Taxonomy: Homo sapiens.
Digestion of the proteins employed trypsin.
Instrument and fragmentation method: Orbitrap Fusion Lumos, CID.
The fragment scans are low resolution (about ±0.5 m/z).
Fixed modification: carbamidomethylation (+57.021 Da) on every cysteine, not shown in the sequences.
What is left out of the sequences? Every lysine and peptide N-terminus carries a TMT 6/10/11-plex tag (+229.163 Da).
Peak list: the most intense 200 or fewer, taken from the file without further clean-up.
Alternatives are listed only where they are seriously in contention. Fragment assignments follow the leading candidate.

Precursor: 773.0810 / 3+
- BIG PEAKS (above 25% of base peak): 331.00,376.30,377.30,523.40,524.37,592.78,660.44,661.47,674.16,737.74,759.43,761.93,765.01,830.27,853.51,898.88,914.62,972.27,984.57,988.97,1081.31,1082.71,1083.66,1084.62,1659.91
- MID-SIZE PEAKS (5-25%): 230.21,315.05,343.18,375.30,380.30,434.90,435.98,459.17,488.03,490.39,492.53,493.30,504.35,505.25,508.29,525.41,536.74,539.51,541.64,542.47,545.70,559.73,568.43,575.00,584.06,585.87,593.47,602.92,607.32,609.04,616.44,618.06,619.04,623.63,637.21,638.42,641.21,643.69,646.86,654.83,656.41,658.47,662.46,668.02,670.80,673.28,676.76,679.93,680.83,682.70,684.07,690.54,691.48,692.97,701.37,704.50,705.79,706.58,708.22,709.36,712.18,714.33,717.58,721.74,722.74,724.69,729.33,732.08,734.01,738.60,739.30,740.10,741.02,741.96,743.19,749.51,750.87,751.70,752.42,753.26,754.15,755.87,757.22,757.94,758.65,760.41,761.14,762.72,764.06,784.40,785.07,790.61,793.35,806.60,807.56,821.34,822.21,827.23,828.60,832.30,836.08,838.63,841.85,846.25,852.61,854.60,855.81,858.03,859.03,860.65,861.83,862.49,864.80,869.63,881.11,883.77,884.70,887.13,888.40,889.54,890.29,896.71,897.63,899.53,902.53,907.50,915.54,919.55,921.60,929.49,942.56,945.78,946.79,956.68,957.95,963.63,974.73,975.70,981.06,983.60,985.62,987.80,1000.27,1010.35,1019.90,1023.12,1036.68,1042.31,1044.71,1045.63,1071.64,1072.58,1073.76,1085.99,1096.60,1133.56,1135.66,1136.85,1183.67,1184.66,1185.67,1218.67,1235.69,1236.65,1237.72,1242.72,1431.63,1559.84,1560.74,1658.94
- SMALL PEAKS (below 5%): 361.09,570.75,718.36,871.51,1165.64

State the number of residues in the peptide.
15 residues.

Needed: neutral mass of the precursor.
The neutral mass is 2316.221 Da, from (m/z − 1.00728) × 3.

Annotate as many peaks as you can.
* 376.30 = y1+ +K
* 523.40 = y2+ +F
* 660.44 = y3+ +H
* 331.00 = y3++
* 759.43 = y4+ +V
* 380.30 = y4++
* 974.73 = y6+ +SQ
* 488.03 = y6++
* 1235.69 = y8+ +TC
* 668.02 = y9++ +V
* 790.61 = y11++ +NM
* 914.62 = y13++ +FT
* 490.39 = b2+ +IF
* 852.61 = b5+ +FTN
* 983.60 = b6+ +M
* 1082.71 = b7+ +V
* 1183.67 = b8+ +T
* 1165.64 = b8-H2O+
* 524.37 = y2+ isotope
* 760.41 = y4+ isotope
* 1083.66 = b7+ isotope

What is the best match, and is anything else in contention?
IFFTNMVTCSQVHFK
Certainty: confident

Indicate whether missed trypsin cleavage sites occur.
No, none.